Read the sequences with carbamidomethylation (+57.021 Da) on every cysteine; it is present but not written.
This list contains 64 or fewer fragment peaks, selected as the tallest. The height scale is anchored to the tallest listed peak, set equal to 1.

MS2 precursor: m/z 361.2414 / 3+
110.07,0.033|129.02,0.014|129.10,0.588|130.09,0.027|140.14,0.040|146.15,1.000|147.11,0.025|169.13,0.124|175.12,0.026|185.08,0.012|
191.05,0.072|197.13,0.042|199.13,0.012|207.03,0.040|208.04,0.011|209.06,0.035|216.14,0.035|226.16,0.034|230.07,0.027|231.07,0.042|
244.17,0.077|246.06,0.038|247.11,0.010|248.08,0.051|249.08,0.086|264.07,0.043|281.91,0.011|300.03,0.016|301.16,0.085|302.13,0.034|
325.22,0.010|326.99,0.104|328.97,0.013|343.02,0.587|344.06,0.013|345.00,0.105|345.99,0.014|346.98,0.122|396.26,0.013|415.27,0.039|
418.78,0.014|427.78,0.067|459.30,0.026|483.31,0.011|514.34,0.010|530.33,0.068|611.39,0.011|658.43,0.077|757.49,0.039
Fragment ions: y1 at 147.11, y2 at 244.17, y4 at 459.30, y5 at 530.33, y6 at 658.43, y7 at 757.49, y8^2 at 427.78, b3 at 325.22, y1-H2O at 129.10, y1-NH3 at 130.09, y2-H2O at 226.16, y8-H2O^2 at 418.78, y9-NH3^2 at 483.31
Possible identities:
  VKPVKASKPK (prob. 0.90)
Elemental formula: C50H92N14O12
Calculated monoisotopic mass: 1080.7019 Da
Intensity explained: 26%
Backbone bonds with an ion: 7 of 9
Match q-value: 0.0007
Observed mass: 1080.702 Da

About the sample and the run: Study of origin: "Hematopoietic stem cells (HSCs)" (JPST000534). Species of origin: Mus musculus. The sample: material: hematopoietic stem cells. The sample was digested using trypsin. Note that the instrument was Orbitrap Fusion Lumos.